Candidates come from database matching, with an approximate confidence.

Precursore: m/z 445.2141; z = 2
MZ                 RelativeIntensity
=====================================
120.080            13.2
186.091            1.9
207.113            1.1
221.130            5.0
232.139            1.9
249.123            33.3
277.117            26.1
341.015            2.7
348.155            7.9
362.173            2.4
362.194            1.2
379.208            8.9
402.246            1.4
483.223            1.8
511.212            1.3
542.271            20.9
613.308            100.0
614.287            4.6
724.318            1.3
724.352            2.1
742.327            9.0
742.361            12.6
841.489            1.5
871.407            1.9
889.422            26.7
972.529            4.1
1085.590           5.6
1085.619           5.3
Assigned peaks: imm(F) 120.080, y2+ 232.139, a2+ 249.123, b2+ 277.117, b3+ 348.155, y3+ 379.208, a4+ 483.223, b4+ 511.212, y4+ 542.271, y5+ 613.308, p+ 889.422
Proposed sequence: FEAYFGR
Probability correct: 0.99
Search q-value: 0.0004 | Protein: Programmed cell death 6-interacting protein (D915_006038, A0A4E0RX62) | Residues the ladder does not order: F1-E2, G6-R7

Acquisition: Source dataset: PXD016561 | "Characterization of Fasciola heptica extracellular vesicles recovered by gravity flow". Species: Fasciola hepatica. The sample: material: extracellular vesicles from excretory-secretory products; time: adult stage, 5 h culture; extract: gravity flow dialysis isolation. Digestion protease: trypsin.